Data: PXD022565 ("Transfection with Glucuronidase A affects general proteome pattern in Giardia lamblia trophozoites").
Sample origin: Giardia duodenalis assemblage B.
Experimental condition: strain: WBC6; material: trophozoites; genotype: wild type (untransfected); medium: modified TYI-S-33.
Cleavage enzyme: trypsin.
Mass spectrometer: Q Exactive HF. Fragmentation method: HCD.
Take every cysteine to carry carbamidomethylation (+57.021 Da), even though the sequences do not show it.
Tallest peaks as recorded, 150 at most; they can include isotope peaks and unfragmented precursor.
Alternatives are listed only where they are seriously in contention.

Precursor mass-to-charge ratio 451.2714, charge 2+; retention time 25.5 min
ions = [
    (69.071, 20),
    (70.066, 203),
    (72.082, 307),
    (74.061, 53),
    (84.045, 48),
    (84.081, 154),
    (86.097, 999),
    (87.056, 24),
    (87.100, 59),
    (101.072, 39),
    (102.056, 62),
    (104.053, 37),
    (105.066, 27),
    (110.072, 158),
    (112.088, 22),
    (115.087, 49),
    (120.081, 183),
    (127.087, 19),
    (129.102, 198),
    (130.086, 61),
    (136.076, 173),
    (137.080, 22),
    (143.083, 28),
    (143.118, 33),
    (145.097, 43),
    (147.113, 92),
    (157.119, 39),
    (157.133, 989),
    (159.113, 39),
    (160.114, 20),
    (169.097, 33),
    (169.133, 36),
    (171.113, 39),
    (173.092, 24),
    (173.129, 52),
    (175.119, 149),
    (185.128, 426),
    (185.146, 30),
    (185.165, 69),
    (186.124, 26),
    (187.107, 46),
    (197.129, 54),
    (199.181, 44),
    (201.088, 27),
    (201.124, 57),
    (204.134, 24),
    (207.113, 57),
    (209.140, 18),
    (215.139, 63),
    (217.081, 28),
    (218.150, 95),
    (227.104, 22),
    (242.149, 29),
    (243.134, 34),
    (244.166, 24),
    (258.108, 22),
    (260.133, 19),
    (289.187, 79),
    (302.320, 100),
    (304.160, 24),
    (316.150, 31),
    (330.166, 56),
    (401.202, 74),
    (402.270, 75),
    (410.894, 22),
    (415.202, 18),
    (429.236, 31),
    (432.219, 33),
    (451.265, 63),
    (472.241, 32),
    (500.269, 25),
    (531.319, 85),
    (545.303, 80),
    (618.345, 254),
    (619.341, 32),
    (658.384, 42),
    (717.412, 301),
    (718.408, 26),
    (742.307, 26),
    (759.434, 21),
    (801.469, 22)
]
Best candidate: AIVSELAAK - 0.99
Modifications: none
Elemental formula: C40H72N10O13
Precursor mass error: +0.2 ppm
Intensity explained: 67%
Backbone bonds with an ion: 7 of 8
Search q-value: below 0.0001
Observed mass: 900.528 Da
Order not shown by the fragments: A1-I2
Assignments: 147.113 y1, 218.150 y2, 289.187 y3, 402.270 y4, 531.319 y5, 618.345 y6, 717.412 y7, 185.128 b2, 500.269 b5, 129.102 y1-H2O, 130.086 y1-NH3, 201.124 y2-NH3, 157.133 a2, 115.087 AA-CO internal, 143.083 AA internal, 159.113 VS-CO internal, 169.097 VS-H2O internal, 187.107 VS internal, 215.139 EL-CO internal, 217.081 SE internal, 243.134 EL internal, 316.150 VSE internal, 330.166 SEL internal, 401.202 SELA internal, 429.236 IVSE internal, 72.082 imm V, 84.045 imm E-H2O, 84.081 imm K-NH3, 86.097 imm L/I, 102.056 imm E, 87.100 imm L/I isotope, 718.408 y7 isotope